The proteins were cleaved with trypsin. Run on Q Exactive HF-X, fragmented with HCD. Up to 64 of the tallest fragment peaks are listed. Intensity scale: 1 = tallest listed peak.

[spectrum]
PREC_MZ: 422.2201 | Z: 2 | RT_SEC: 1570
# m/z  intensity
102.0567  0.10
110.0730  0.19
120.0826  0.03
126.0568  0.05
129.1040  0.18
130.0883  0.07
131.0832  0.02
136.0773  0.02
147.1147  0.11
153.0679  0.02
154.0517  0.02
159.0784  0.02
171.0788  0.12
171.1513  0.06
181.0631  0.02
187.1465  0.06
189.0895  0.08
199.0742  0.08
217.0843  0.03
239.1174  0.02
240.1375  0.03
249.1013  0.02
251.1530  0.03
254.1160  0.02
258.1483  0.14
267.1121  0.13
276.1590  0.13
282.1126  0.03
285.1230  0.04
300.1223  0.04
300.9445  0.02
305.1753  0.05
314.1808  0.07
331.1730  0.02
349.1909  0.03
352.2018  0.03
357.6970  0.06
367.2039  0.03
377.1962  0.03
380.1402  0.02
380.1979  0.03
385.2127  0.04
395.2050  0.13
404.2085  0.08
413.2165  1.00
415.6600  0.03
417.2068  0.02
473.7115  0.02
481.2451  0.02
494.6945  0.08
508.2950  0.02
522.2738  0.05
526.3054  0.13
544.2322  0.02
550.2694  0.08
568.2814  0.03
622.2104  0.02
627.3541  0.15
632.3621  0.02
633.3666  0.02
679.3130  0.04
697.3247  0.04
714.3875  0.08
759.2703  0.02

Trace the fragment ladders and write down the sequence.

In neutral form, the 2+ precursor at m/z 422.2201 has a mass of 842.426 Da.

y-ion ladder, read starting at the C-terminus, from H2O plus a proton (19.018):
y1 147.1147: +128.0969 = K
y2 276.1590: +129.0443 = E
y3 413.2165: +137.0575 = H
y4 526.3054: +113.0889 = L/I
y5 627.3541: +101.0487 = T
y6 714.3875: +87.0334 = S
How far from the last y ion to MH+? 129.05 = E

b ions read from the N-terminal end; the starting point is a proton (1.007):
b2 217.0843: +216.0770 = a gap that could be C + L/I, or D + T, or E + S
b? 568.2814: +351.1971 = a stretch that the mass alone does not identify
b? 697.3247: +129.0433 = E
The gap from the last b ion to the whole peptide (MH+, less water) is 128.10, which corresponds to K

We match the spectrum to ESTIHEK, calculated mass 842.413 Da. Telling L from I takes more than these masses.

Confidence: confident, 99%
Annotation:
ion	m/z
y1	147.1147
y2	276.1590
y3	413.2165
y4	526.3054
y5	627.3541
y5++	314.1808
y6	714.3875
y6++	357.6970
b2	217.0843
b5	568.2814
b6	697.3247
y1-H2O	129.1040
y1-NH3	130.0883
y2-H2O	258.1483
y3-H2O	395.2050
y4-H2O	508.2950
y5-H2O++	305.1753
b2-H2O	199.0742
b3-H2O	300.1223
b5-H2O	550.2694
b6-H2O	679.3130
a1	102.0567
a2	189.0895
int(HE-CO)	239.1174
int(HE-H2O)	249.1013
int(IH)	251.1530
int(HE)	267.1121
int(TIH)	352.2018
int(IHE)	380.1979
int(TIHE)	481.2451
imm. H	110.0730